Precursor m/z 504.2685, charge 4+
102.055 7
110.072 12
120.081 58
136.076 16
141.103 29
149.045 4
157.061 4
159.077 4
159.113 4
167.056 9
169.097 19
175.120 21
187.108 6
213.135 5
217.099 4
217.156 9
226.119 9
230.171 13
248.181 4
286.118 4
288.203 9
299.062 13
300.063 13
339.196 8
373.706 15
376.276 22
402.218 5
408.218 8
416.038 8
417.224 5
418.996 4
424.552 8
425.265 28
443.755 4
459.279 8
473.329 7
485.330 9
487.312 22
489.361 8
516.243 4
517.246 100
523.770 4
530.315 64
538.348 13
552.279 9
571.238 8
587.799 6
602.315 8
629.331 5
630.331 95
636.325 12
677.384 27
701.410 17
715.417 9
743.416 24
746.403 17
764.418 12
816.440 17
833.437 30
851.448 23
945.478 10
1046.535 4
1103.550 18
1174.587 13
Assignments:
y1	175.120
y2	288.203
y3	425.265
y3++	213.135
y4	538.348
y5	701.410
y6	816.440
y7	945.478
y8	1046.535
y8++	523.770
y9	1103.550
y9++	552.279
y10	1174.587
y10++	587.799
y11++	636.325
y11+++	424.552
b2	402.218
b3	517.246
b4	630.331
b5	743.416
a5	715.417
int(PA-CO)	141.103
int(GT)	159.077
int(PA)	169.097
int(PAG)	226.119
int(PAGTED)	571.238
imm. E	102.055
imm. H	110.072
imm. Y	136.076
cleaved tag	230.171
Hits:
  [+229.1629]-GDDLLPAGTEDYIHIR (confidence 0.99)
Modified residues: a TMT 6/10/11-plex tag on the N-terminus | Calculated mass: 2013.0370 Da | Precursor mass error: +3.9 ppm | Backbone bonds with an ion: 14 of 15 | Order not shown by the fragments: G1-D2

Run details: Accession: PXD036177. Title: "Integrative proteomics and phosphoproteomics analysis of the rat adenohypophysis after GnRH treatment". In terms of species, the sample is from Rattus norvegicus. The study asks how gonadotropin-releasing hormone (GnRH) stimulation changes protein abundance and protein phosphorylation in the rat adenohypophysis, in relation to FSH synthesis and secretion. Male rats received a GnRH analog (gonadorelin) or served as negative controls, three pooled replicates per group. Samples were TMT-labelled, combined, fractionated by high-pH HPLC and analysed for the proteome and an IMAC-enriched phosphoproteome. Recorded for this sample: material: adenohypophysis; multiplexed conditions: negative control and GnRH (gonadorelin) treated. Peptides were produced with trypsin as the protease. MS2 spectra: HCD, acquired on Q Exactive HF.